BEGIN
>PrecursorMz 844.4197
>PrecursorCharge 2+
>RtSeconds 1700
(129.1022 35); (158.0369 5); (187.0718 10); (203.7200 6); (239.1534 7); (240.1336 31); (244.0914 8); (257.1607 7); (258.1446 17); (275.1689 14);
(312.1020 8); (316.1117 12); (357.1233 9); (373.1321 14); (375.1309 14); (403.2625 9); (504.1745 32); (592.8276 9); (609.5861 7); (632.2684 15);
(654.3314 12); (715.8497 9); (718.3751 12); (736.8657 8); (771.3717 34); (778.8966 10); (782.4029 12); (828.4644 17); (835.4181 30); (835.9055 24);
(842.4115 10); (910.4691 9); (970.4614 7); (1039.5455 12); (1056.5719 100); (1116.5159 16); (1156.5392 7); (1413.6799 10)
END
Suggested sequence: MGGEEKPIGAGEEKQK
Reliability: 99%
Lower-ranked matches: none close
PTMs: none | Formula: C70H118N20O26S | Mass error: +0.1 ppm | Bonds covered: 10 of 15 | Protein match: Threonine--tRNA ligase 1, cytoplasmic (TARS1, P26639) | Species: Homo sapiens | Measured neutral mass: 1686.825 Da | Stretches of unproven order: G2-E4, P7-I8, G9-A10, G11-E12
Peak labels: 129.1022 is y1-H2O, 187.0718 is internal-GE, 244.0914 is internal-GGE, 257.1607 is y2-H2O, 258.1446 is y2-NH3, 275.1689 is y2, 316.1117 is internal-GEE, 357.1233 is b4-H2O, 373.1321 is internal-GGEE, 375.1309 is b4, 403.2625 is y3, 504.1745 is b5, 592.8276 is y11^2+, 632.2684 is b6, 718.3751 is y6, 771.3717 is b15^2+, 778.8966 is y15^2+, 835.4181 is precursor-H2O^2+, 835.9055 is precursor-NH3^2+, 842.4115 is b8, 970.4614 is b10, 1039.5455 is y10-NH3, 1056.5719 is y10, 1156.5392 is b12, 1413.6799 is b14

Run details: The study covers Homo sapiens and Mus musculus. Proteins were cut into peptides with trypsin. Spectra were acquired on Q Exactive.